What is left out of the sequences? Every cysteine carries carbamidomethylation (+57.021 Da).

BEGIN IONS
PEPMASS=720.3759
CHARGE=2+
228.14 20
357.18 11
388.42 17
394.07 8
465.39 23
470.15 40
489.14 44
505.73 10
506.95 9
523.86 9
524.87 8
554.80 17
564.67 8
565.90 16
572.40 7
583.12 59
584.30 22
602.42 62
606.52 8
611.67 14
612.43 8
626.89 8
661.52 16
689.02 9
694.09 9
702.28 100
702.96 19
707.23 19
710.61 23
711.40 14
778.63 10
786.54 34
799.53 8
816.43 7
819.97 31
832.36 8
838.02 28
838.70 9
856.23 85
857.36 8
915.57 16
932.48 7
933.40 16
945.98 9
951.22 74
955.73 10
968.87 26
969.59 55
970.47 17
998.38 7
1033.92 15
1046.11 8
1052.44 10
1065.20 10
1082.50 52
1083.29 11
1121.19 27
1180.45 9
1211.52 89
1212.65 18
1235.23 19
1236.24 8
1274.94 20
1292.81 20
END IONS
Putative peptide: EYTMEAILTQLK, probability 99%
Elemental formula: C64H106N14O21S; Precursor error: -0.4 ppm; Protein match: Os12g0605400 protein (LOC_Os12g41220, Q2QMG7); Protein positions: 115-126; Residues whose order the peaks leave open: E1-T3, A6-I7, L11-K12
Labelled peaks: {"b(3)+": 394.07, "y(4)+": 489.14, "y(9)++": 523.86, "y(5)+": 602.42, "b(6)-H2O+": 707.23, "y(7)+": 786.54, "y(8)+": 915.57, "b(8)-H2O+": 933.40, "b(8)+": 951.22, "b(9)+": 1052.44, "b(10)+": 1180.45}

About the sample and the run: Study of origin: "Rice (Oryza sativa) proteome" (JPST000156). Organism of origin: Oryza sativa. The sample: material: undifferentiated cultured cells; extract: tryptic digest; fraction: SCX fraction 2. Digested with trypsin. Spectra were acquired on LTQ Orbitrap. Fragment tolerance: 0.5 m/z.